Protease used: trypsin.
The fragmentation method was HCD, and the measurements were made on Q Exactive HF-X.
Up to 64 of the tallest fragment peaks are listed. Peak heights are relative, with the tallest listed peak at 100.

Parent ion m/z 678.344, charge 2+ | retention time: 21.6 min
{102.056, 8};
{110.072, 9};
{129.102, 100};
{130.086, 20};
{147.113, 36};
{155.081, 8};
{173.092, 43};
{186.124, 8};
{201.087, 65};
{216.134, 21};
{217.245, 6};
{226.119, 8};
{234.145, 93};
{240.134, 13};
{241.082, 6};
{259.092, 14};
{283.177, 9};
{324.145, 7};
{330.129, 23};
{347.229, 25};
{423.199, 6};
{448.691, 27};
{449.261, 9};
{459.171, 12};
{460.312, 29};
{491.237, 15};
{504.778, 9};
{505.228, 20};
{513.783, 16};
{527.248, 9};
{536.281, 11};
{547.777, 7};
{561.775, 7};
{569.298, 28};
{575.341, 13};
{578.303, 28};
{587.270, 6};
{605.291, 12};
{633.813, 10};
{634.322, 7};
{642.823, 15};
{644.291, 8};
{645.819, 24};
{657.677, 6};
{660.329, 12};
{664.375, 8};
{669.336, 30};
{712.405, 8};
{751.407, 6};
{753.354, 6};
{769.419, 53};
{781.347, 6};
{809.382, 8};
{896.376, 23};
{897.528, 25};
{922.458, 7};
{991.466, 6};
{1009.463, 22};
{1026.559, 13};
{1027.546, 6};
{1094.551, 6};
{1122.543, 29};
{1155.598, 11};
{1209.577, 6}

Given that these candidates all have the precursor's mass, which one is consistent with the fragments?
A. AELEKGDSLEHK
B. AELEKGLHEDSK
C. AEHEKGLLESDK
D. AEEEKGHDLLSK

Option D: AEEEKGHDLLSK.

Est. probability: 99%
Peak identities: 102.056 imm. E | 110.072 imm. H | 129.102 y(1)-18 | 130.086 y(1)-17 | 147.113 y(1) | 173.092 a(2) | 186.124 internal KG | 201.087 b(2) | 216.134 y(2)-18 | 234.145 y(2) | 241.082 internal EE-18 | 259.092 internal EE | 330.129 b(3) | 347.229 y(3) | 423.199 internal GHDL | 448.691 b(8)^2 | 449.261 y(8)^2 | 459.171 b(4) | 460.312 y(4) | 504.778 y(9)-18^2 | 505.228 b(9)^2 | 513.783 y(9)^2 | 561.775 b(10)^2 | 569.298 y(10)-18^2 | 575.341 y(5) | 578.303 y(10)^2 | 587.270 b(5) | 605.291 b(11)^2 | 642.823 y(11)^2 | 644.291 b(6) | 669.336 precursor-18^2 | 712.405 y(6) | 751.407 y(7)-18 | 753.354 a(7) | 769.419 y(7) | 781.347 b(7) | 896.376 b(8) | 1009.463 b(9) | 1026.559 y(9) | 1094.551 a(10) | 1122.543 b(10) | 1155.598 y(10) | 1209.577 b(11)